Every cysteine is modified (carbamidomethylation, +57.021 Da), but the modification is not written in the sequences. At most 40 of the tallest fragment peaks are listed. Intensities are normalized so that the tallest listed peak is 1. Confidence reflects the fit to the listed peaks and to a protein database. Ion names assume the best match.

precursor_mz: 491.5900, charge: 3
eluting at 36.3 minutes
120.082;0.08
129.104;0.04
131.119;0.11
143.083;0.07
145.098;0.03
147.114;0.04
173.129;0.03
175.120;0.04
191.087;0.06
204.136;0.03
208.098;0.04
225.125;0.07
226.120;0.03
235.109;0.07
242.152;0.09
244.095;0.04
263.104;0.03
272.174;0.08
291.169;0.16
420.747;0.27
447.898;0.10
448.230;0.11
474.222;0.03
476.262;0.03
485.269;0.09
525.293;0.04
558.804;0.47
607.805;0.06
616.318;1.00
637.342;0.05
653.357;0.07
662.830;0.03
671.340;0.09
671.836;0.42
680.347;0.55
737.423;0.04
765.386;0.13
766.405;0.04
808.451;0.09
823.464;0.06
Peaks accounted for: imm F = 120.08, y1+ = 175.12, b2-NH3+ = 225.13, internal-DF-CO = 235.11, b2+ = 242.15, internal-QD = 244.10, internal-DF = 263.10, y2+ = 272.17, y7++ = 420.75, y8-H2O++ = 476.26, y8++ = 485.27, y4-NH3+ = 525.29, y9++ = 558.80, y10-NH3++ = 607.81, y10++ = 616.32, y5-NH3+ = 653.36, y11-H2O++ = 671.34, y11-NH3++ = 671.84, y11++ = 680.35, y7-NH3+ = 823.46
Top hit: IQDFEGLQNRPR
P(correct): 0.90
Modified residues: none
Matched intensity: 74%
Backbone bonds with an ion: 7 of 11
Organism: Homo sapiens
Measured neutral mass: 1471.748 Da
Residues whose order the peaks leave open: G6-R10

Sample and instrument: Species sampled: Homo sapiens. The peptide ions were fragmented by HCD.